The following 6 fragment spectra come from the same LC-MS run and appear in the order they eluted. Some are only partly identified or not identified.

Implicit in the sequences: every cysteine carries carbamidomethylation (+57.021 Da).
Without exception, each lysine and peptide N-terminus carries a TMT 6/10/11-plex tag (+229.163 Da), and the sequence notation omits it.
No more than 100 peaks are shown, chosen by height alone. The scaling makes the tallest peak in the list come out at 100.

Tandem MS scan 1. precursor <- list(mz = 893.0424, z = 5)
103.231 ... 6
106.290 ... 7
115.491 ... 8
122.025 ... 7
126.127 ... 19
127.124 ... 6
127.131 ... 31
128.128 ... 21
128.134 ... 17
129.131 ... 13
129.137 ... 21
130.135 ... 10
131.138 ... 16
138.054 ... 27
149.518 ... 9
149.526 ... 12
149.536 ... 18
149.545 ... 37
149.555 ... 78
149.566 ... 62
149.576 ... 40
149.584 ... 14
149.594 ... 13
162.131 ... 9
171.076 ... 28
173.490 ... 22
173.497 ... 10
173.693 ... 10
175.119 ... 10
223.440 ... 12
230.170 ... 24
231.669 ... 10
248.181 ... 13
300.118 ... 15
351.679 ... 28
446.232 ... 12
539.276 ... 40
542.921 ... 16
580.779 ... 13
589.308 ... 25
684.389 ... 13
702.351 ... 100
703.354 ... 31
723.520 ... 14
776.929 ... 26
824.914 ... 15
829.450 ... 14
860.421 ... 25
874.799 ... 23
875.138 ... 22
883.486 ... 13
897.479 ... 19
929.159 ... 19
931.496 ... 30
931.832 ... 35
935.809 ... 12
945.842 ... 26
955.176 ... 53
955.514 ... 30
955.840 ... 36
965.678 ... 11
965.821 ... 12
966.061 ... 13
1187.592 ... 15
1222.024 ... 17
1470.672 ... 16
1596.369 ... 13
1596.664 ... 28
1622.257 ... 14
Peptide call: not identified

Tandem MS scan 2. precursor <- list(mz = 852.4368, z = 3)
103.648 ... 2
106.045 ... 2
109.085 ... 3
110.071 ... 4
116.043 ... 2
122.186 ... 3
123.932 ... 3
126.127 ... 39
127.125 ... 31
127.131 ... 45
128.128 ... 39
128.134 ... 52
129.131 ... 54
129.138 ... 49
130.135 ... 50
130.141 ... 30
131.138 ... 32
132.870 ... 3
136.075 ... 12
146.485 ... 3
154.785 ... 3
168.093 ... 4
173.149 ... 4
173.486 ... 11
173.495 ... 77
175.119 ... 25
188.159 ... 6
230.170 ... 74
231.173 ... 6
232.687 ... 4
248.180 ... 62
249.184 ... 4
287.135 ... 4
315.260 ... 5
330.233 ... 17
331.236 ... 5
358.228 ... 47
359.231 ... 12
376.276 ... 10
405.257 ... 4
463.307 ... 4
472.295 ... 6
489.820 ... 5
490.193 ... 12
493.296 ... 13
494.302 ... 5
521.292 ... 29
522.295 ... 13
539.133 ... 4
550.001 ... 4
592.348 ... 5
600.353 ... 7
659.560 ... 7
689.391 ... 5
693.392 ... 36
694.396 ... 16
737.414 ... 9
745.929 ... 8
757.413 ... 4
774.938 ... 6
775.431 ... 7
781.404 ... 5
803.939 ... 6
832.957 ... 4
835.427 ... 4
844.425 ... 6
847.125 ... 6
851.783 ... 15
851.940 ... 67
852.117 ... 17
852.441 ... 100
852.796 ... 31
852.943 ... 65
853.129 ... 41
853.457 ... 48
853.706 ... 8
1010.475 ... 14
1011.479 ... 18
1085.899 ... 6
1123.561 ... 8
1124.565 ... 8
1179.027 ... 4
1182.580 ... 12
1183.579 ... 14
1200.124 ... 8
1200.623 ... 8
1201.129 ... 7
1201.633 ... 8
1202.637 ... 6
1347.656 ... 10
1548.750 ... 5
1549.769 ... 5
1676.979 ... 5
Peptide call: not identified
Some peaks fit a peptide that may have been co-isolated: QYPYNDLYLER [z=2] - 175.119 y1+, 521.292 b2+, 693.392 y5+, 781.404 b4+, 1010.475 b6+, 1123.561 b7+, 1182.580 y9+

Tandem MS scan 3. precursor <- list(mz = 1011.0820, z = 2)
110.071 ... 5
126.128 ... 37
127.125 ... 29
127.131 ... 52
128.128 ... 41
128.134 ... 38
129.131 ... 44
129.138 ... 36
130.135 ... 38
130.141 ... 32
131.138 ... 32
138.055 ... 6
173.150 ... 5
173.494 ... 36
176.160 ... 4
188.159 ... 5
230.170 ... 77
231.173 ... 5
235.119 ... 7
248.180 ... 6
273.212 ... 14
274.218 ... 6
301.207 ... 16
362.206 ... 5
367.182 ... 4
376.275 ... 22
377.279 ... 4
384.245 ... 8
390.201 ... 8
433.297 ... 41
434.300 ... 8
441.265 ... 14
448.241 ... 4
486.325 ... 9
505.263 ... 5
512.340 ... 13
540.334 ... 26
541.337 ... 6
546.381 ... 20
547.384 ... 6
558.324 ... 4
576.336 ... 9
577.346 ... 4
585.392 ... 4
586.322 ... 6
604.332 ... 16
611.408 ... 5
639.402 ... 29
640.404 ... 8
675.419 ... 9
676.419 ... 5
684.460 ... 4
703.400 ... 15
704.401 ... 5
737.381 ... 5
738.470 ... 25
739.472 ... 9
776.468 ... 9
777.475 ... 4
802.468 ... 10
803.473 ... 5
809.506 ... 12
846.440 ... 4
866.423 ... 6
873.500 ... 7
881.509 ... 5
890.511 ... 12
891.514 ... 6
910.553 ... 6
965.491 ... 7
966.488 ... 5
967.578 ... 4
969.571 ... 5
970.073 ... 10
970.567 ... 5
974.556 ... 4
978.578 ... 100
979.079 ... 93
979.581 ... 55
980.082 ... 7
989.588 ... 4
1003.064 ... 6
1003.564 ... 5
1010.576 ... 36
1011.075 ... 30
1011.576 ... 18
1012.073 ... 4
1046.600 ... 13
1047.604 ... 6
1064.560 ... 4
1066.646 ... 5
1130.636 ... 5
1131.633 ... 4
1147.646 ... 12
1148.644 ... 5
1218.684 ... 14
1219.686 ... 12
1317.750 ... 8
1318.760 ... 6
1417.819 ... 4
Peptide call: no peptide assigned
Some peaks fit a peptide that may have been co-isolated: AM[+15.9949]GVVVATGVNTEIGK [z=2] - 376.275 y1+, 433.297 y2+, 448.241 b2+, 505.263 b3+, 546.381 y3+, 604.332 b4+, 675.419 y4+, 703.400 b5+, 776.468 y5+, 802.468 b6+, 890.511 y6+, 974.556 b8+, 989.588 y7+, 1046.600 y8+, 1147.646 y9+, 1218.684 y10+, 1317.750 y11+

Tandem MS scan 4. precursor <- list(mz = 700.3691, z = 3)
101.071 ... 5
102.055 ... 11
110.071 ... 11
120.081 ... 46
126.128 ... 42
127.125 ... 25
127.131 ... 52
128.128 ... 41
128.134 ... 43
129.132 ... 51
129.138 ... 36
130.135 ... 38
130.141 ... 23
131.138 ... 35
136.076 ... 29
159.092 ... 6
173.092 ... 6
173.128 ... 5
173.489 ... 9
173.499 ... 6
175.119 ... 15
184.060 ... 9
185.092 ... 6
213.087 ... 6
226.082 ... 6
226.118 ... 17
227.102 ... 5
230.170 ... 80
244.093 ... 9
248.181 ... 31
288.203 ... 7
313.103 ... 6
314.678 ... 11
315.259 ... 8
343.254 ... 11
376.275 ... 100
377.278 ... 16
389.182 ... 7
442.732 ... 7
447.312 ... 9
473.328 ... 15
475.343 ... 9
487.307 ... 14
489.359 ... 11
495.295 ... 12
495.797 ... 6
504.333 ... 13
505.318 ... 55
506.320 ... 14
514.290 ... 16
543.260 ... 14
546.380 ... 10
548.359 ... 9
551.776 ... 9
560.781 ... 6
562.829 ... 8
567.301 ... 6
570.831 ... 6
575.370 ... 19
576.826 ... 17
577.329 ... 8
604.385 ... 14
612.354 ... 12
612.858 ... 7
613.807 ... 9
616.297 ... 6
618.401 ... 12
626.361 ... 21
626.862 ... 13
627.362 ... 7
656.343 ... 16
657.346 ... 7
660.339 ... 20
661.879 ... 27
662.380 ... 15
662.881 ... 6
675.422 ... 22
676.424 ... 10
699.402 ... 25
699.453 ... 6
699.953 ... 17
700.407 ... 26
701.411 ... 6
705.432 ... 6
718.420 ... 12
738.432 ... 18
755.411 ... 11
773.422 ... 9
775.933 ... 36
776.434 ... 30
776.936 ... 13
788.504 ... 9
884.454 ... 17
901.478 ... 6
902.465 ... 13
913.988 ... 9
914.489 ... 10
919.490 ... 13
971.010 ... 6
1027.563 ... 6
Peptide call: none found

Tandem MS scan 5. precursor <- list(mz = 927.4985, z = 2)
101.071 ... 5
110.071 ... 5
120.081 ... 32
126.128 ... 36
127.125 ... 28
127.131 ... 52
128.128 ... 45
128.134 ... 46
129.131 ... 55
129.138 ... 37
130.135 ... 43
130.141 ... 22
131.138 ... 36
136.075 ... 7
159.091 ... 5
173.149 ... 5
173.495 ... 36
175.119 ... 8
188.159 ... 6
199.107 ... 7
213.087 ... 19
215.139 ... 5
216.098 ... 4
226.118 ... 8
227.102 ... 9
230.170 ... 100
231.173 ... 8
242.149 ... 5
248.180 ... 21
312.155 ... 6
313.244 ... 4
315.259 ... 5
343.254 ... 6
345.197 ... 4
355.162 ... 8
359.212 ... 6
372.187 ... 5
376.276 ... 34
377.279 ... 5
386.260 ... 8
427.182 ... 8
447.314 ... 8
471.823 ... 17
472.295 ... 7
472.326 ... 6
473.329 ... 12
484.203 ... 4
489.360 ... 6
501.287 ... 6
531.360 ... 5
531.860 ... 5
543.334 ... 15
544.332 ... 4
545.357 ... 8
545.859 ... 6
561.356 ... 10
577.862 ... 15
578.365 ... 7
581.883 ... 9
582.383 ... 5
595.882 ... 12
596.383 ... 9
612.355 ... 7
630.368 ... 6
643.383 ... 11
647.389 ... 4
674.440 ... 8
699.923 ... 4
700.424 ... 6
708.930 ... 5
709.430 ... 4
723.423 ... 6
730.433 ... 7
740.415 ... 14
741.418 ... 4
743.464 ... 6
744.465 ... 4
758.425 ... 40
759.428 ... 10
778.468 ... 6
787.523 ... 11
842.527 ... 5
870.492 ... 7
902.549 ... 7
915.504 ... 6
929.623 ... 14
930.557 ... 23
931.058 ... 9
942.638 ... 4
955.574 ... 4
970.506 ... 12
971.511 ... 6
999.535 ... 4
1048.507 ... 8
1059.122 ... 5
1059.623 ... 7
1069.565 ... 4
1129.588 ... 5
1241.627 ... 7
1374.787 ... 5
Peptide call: not identified

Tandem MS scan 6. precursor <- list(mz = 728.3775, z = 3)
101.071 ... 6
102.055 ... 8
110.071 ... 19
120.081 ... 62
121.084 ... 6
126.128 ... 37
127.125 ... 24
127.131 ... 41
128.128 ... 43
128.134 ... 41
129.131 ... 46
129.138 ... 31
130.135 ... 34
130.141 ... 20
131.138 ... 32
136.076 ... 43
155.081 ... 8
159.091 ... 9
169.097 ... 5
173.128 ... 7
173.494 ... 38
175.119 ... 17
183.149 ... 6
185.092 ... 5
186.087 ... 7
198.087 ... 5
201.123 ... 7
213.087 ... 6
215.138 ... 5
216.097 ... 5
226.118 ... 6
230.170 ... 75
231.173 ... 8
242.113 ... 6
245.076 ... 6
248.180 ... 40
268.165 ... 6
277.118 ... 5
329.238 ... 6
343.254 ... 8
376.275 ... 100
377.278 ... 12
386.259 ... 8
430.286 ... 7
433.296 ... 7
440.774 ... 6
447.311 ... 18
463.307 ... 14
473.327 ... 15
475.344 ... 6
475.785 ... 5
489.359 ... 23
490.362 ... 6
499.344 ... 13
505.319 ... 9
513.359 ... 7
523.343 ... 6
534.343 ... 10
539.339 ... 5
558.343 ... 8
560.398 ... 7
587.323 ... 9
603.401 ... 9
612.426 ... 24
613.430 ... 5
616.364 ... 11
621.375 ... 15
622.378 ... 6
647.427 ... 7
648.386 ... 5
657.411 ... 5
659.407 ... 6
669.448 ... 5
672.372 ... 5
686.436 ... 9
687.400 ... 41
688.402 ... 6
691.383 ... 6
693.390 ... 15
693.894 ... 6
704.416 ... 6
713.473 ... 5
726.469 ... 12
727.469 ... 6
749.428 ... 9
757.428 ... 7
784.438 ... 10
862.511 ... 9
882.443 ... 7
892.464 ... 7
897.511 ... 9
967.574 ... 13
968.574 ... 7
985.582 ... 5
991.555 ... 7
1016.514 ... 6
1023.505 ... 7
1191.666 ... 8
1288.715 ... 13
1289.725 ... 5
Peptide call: none found

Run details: organism=Sus scrofa domesticus. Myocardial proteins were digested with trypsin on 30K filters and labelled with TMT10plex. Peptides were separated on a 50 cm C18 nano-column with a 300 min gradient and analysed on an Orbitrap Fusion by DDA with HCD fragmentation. Conditions of this sample: strain: Large White; material: myocardial tissue. Digestion: trypsin. How were the spectra acquired? On Orbitrap Fusion, using HCD.